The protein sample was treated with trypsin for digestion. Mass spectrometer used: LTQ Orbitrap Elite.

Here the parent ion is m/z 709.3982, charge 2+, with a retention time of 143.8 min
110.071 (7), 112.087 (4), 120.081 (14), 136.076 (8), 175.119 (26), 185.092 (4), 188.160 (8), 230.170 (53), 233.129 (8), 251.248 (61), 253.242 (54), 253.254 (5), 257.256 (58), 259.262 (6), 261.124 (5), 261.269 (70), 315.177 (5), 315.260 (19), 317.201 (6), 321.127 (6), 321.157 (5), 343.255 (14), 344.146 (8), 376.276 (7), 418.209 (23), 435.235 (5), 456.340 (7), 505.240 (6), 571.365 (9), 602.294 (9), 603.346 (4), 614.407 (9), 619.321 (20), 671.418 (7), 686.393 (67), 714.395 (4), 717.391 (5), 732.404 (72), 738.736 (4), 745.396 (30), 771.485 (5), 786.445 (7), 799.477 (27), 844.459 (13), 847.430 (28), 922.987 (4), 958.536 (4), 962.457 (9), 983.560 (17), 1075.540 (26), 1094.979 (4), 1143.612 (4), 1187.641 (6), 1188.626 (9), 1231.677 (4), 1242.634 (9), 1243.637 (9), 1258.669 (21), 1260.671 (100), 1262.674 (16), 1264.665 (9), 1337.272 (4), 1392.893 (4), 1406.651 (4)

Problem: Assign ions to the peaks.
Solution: 175.119: y1 +R | 435.235: y3 +PY | 619.321: y5 +PS | 732.404: y6 +I | 847.430: y7 +D | 962.457: y8 +D | 1075.540: y9 +I | 343.255: b1 +[+229.1629]-I | 456.340: b2 +I | 571.365: b3 +D | 686.393: b4 +D | 799.477: b5 +I | 983.560: b7 +PS | 321.157: y2-NH3 | 418.209: y3-NH3 | 505.240: y4-NH3 | 602.294: y5-NH3 | 714.395: y6-H2O | 315.260: a1 | 771.485: a5 | 344.146: int IDD | 112.087: imm(R-NH3) | 136.076: imm(Y) | 230.170: whole tag

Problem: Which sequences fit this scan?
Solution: [+229.1629]-IIDDIPSPYR (0.99)

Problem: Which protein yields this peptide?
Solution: Ig-like domain-containing protein (MGAL_10B063123, A0A8B6C7W9), residues 24 to 33.

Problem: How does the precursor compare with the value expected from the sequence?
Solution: The theoretical value, m/z 709.3981, yields a relative error of +0.2 ppm.

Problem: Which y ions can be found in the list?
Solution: y1, y3, y5, y6, y7, y8 and y9.